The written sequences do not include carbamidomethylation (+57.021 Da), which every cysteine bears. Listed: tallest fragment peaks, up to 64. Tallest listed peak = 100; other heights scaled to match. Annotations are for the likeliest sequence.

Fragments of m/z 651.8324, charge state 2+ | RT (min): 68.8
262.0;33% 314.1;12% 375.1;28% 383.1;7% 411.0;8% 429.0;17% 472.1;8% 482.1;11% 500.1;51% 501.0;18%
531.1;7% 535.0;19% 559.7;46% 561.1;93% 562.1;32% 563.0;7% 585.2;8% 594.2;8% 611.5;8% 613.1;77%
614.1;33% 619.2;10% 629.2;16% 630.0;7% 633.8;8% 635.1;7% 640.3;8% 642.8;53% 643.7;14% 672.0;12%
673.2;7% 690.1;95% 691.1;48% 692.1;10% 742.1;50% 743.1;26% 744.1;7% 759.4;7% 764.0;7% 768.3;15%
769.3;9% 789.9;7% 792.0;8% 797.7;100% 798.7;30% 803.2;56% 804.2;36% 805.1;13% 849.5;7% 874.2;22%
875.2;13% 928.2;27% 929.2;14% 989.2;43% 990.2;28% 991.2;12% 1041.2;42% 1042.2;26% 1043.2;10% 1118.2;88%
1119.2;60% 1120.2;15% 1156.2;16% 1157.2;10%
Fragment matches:
262.0  y_2
375.1  y_3
561.1  y_4
690.1  y_5
803.2  y_6
874.2  y_7
989.2  y_8
1118.2  y_9
559.7  y_9 2+
314.1  b_3
429.0  b_4
500.1  b_5
613.1  b_6
742.1  b_7
928.2  b_8
1041.2  b_9
411.0  b_4-H2O
472.1  a_5
585.2  a_6
642.8  prec-H2O 2+
501.0  b_5 M+1
562.1  y_4 M+1
614.1  b_6 M+1
691.1  y_5 M+1
743.1  b_7 M+1
804.2  y_6 M+1
875.2  y_7 M+1
929.2  b_8 M+1
990.2  y_8 M+1
1042.2  b_9 M+1
1119.2  y_9 M+1
Assignment: AIEDAIEWLDK
Confidence: 0.99
Other contenders: -
Modified residues: none; Formula: C59H91N13O20; Theoretical neutral mass: 1301.6503 Da; Mass error: -0.1 ppm; Residues whose order the peaks leave open: A1-I2, D10-K11

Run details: Cleavage enzyme: trypsin. The data were collected using CID fragmentation. Fragment m/z values are accurate only to about 0.5.